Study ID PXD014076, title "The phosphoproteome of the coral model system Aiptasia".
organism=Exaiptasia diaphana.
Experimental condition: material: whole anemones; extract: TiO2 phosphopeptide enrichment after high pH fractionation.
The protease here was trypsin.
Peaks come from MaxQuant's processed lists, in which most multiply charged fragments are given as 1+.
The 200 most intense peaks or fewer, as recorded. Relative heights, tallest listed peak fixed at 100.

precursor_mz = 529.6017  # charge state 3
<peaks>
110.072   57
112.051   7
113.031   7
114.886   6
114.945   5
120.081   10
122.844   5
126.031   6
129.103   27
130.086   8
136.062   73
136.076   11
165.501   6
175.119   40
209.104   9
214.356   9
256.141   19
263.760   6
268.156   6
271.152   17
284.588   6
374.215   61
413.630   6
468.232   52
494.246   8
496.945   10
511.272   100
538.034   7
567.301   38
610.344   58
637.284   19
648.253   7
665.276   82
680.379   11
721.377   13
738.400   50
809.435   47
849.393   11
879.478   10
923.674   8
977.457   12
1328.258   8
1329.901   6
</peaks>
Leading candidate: RNS(ph)QVLAQVHAQR (near certain)
Calculated monoisotopic mass: 1585.7838 Da
Precursor mass error: -0.4 ppm
Cleavages seen: 8 of 12
Observed mass: 1585.783 Da
Order taken from the database: R1-N2, S3-V5, A11-Q12
Assignments:
mz,ion
110.072,H immonium
175.119,y1
209.104,HA internal
256.141,y4++
271.152,b2
374.215,y3
468.232,b4-H3PO4
494.246,y4-NH3
496.945,prec-H3PO4+++
511.272,y4
567.301,b5-H3PO4
610.344,y5
637.284,a5
648.253,b5-NH3
665.276,b5
680.379,b6-H3PO4
721.377,y6-NH3
738.400,y6
809.435,y7
849.393,b7
879.478,b8-H3PO4
977.457,b8